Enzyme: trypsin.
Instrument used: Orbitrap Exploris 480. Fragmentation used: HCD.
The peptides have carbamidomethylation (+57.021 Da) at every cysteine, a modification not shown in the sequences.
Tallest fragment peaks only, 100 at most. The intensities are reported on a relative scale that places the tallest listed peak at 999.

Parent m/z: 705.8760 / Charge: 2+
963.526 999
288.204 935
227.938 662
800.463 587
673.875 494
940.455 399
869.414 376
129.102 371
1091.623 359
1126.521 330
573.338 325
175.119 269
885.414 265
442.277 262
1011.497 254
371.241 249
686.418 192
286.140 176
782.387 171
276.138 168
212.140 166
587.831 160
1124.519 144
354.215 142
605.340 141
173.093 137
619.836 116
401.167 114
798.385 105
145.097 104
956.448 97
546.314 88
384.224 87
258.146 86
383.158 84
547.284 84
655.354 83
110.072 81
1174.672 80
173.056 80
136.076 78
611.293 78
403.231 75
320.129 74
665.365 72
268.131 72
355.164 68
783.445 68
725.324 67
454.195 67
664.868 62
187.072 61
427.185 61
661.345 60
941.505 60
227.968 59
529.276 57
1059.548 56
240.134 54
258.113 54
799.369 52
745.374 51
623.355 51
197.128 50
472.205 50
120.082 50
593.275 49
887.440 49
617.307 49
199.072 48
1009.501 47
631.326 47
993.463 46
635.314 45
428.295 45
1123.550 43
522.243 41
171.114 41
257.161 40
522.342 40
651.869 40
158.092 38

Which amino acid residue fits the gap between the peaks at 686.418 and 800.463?
The gap equals 114.045 and corresponds to asparagine (N), which has a residue mass of 114.043.

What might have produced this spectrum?
1. TAM(ox)KYNLGLDLR (very high)

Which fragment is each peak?
175.119  y1
288.204  y2
403.231  y3
573.338  y5
686.418  y6
800.463  y7
963.526  y8
1091.623  y9
546.314  y9^2
619.836  y10^2
655.354  y11^2
173.093  b2
320.129  b3
611.293  b5
725.324  b6
1123.550  b10
158.092  y1-NH3
783.445  y7-NH3
587.831  y10-CH4SO^2
623.355  y11-CH4SO^2
384.224  b4-CH4SO
593.275  b5-H2O
1059.548  b10-CH4SO
145.097  a2
673.875  precursor-CH4SO^2
286.140  internal-GLD
136.076  immonium Y

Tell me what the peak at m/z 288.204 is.
Identity of m/z 288.204: y2 - the last 2 residues (LR), charge 1+.

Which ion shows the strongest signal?
At m/z 963.526 the ion is y8, which denotes the last 8 residues (YNLGLDLR), charge 1+.